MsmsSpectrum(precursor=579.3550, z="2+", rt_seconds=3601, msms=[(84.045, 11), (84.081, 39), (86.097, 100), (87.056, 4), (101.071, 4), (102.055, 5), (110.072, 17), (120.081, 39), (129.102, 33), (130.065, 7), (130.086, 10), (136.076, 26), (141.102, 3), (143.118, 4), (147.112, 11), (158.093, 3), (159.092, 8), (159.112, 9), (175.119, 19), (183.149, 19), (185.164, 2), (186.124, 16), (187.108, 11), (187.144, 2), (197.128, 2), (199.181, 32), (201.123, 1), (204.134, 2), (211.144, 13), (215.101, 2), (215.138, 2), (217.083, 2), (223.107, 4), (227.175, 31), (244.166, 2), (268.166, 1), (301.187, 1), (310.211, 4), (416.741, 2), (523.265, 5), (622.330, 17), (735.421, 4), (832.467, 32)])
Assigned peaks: {"y1": 175.119, "y4": 523.265, "y5": 622.330, "y6": 735.421, "y7": 832.467, "y7(2+)": 416.741, "b2": 227.175, "y1-NH3": 158.093, "a2": 199.181, "internal PI-CO": 183.149, "internal VP": 197.128, "internal PI": 211.144, "internal LVP": 310.211, "imm(L/I)": 86.097, "imm(N)": 87.056, "imm(Y)": 136.076}
Top candidate: ILVPIVYNAR
Probability correct: 99%
Mods: none | Precursor mass error: -1.2 ppm | Matched intensity: 56% | Bond coverage: 6 of 9 | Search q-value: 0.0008 | Neutral mass: 1156.695 Da | Order taken from the database: Y7-A9

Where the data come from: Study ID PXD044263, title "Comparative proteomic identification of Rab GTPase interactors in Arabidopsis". The sample analysed here came from Arabidopsis thaliana. Sample conditions: strain: Col-0; material: roots; treatment: naphthyl acetic acid; dose: 5 µM; time: 3 days after treatment (17 days growth); medium: 0.3x Murashige and Skoog, 1% sucrose, liquid; extract: anti-GFP co-immunoprecipitation of crosslinked microsomes. Digestion protease: trypsin. Data acquired on Q Exactive.